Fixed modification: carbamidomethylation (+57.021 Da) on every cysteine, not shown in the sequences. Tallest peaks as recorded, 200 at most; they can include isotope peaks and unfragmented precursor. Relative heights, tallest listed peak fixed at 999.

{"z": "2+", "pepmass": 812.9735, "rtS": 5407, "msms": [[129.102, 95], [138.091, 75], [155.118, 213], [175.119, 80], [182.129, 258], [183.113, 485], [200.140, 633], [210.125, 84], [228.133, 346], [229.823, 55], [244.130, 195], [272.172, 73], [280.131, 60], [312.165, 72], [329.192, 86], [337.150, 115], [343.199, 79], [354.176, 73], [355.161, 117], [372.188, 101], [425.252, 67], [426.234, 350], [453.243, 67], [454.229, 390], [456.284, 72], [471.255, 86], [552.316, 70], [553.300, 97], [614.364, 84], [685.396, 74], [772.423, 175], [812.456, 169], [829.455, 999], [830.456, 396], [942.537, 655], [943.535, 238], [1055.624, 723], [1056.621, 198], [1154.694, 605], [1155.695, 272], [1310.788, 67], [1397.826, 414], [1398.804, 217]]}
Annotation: y1 175.119, a2 200.140, b2-H2O 210.125, b2 228.133, int VSG 244.130, y2 272.172, y3-NH3 312.165, y3 329.192, int VSGV 343.199, b4-H2O 354.176, b4-NH3 355.161, b4 372.188, y4-NH3 425.252, b5-H2O 453.243, b5-NH3 454.229, b5 471.255, b6-H2O 552.316, b6-NH3 553.300, y6 614.364, y7 685.396, y8 772.423, y9 829.455, y9 isotope 830.456, y10 942.537, y10 isotope 943.535, y11 1055.624, y11 isotope 1056.621, y12 1154.694, y12 isotope 1155.695, y14 1310.788, y15 1397.826
Best candidate: QVSGVVLLGSAATLGPR, probability 0.99
Mass error: +1.0 ppm | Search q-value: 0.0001

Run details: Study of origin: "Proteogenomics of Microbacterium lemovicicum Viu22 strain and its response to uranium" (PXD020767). The sample derives from Microbacterium sp. LEw-1055. Experimental condition: strain: Viu22. Cleaved with trypsin. The measurements were made on Q Exactive HF.